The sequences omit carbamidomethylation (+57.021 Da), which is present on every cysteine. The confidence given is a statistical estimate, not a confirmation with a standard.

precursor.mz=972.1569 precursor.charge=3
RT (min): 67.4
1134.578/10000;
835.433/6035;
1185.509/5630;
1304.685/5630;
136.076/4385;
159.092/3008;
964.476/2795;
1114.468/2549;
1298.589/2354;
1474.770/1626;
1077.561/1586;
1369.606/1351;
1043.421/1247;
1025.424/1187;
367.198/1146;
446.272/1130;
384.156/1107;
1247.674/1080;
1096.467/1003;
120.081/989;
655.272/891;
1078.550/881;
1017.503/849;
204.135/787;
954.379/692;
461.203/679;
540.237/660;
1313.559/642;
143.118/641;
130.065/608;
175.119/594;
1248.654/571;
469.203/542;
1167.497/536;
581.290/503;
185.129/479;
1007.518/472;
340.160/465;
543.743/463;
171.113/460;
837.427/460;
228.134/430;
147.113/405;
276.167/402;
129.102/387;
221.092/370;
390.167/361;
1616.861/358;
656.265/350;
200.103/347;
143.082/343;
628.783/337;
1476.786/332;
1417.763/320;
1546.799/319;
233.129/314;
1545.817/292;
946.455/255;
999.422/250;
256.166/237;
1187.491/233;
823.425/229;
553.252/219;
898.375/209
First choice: WTHGAGCTTAAAIAAGLGIGLEPYEAVTR (confidence 99%)
PTMs: only the fixed ones | Formula: C128H200N36O40S | Monoisotopic mass: 2913.4443 Da | Error: +1.6 ppm | Explained intensity: 79% | Backbone bonds with an ion: 17 of 28 | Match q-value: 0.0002
Interpreted peaks:
mz,ion
175.12,y1 +R
276.17,y2 +T
446.27,y4 +AV
835.43,y7 +PYE
964.48,y8 +E
1077.56,y9 +L
1134.58,y10 +G
1247.67,y11 +I
1304.69,y12 +G
1417.76,y13 +L
1474.77,y14 +G
1545.82,y15 +A
1616.86,y16 +A
553.25,b5
1043.42,b10
1114.47,b11 +A
1185.51,b12 +A
1298.59,b13 +I
1369.61,b14 +A
946.46,y8-H2O
954.38,b9-H2O
1025.42,b10-H2O
1096.47,b11-H2O
1167.50,b12-H2O
143.08,internal AA
143.12,internal GL-CO
171.11,internal GL
185.13,internal AI
200.10,internal AAG
228.13,internal GLG
256.17,internal AAI
390.17,internal EPY
461.20,internal PYEA
136.08,Y immonium
159.09,W immonium

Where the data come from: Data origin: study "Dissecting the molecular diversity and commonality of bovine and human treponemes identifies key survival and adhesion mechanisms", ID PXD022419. Proteolysis was carried out with trypsin. For these measurements the instrument was Q Exactive.